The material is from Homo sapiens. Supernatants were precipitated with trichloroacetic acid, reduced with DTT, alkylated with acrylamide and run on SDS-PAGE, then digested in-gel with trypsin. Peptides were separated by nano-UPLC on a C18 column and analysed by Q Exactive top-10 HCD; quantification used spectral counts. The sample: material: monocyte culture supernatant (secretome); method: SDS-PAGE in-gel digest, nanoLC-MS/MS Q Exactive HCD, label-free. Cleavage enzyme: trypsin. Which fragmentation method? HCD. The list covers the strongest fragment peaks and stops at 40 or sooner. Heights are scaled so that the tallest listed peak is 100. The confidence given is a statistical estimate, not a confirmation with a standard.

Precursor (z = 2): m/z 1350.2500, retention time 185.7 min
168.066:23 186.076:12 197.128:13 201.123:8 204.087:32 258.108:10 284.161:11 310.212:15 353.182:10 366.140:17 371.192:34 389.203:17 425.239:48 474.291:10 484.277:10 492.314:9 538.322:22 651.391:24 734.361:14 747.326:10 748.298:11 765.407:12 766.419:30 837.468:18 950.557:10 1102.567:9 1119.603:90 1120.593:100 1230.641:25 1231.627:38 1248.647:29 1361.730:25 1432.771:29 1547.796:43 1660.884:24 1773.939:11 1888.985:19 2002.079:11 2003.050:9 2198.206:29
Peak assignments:
- y6, 765.41
- y10, 1119.60
- y11, 1248.65
- y12, 1361.73
- y13, 1432.77
- y14, 1547.80
- y15, 1660.88
- y16, 1773.94
- y17, 1888.99
- y18, 2002.08
- y20, 2198.21
- b2, 201.12
- b4, 389.20
- y10-NH3, 1102.57
- y11-H2O, 1230.64
- y11-NH3, 1231.63
- b3-H2O, 284.16
- b4-H2O, 371.19
- b5-H2O, 484.28
- int PV, 197.13
- int LPV, 310.21
- int PVLD, 425.24
- int PVLDL, 538.32
Sequence: ISTSLPVLDLIDAIQ[Deamidated]PGSINYDLLK (prob. 80%); ISTSLPVLDLIDAIQPGSIN[Deamidated]YDLLK (prob. 10%)
These differ only in where the modification sits.
Protein match: Plastin-2 (LCP1, P13796)
Protein positions: 546-570
Protein's organism: Homo sapiens